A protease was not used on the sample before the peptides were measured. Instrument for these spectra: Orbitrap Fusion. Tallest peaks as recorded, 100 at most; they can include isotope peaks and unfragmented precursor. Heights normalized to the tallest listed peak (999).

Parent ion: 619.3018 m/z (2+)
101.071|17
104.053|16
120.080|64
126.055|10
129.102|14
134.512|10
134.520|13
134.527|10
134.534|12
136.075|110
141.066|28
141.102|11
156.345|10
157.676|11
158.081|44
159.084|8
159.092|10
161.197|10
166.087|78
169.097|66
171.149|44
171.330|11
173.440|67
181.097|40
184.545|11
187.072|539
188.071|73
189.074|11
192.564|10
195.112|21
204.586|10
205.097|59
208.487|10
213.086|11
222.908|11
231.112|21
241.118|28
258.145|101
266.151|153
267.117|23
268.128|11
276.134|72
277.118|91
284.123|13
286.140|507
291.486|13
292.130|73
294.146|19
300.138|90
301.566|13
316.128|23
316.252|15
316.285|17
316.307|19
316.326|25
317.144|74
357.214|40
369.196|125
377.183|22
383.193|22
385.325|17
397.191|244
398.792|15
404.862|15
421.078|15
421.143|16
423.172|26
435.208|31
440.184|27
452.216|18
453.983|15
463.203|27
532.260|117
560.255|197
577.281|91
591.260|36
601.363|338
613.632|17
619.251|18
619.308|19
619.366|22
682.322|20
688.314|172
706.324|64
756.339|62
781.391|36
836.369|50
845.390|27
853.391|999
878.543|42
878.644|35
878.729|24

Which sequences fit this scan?
GEVVPPAMYQF
Confidence in the match: high

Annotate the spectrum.
101.071 -> immonium Q, 104.053 -> immonium M, 120.080 -> immonium F, 136.075 -> immonium Y, 141.102 -> internal-PA-28, 166.087 -> y1, 169.097 -> internal-PA, 187.072 -> b2, 195.112 -> internal-PP, 258.145 -> a3, 266.151 -> internal-PPA, 268.128 -> b3-18, 276.134 -> y2-18, 277.118 -> y2-17, 286.140 -> b3, 292.130 -> internal-YQ, 294.146 -> y2, 300.138 -> internal-PAM, 397.191 -> internal-PPAM, 423.172 -> internal-MYQ, 440.184 -> y3-17, 463.203 -> internal-PAMY, 560.255 -> internal-PPAMY, 591.260 -> internal-PAMYQ, 688.314 -> internal-PPAMYQ, 756.339 -> y6, 781.391 -> b8, 836.369 -> y7-17, 853.391 -> y7

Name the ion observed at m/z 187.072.
m/z 187.072 is assigned as b2, that is, the first 2 residues (GE), charge 1+.

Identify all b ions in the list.
b2, b3 and b8.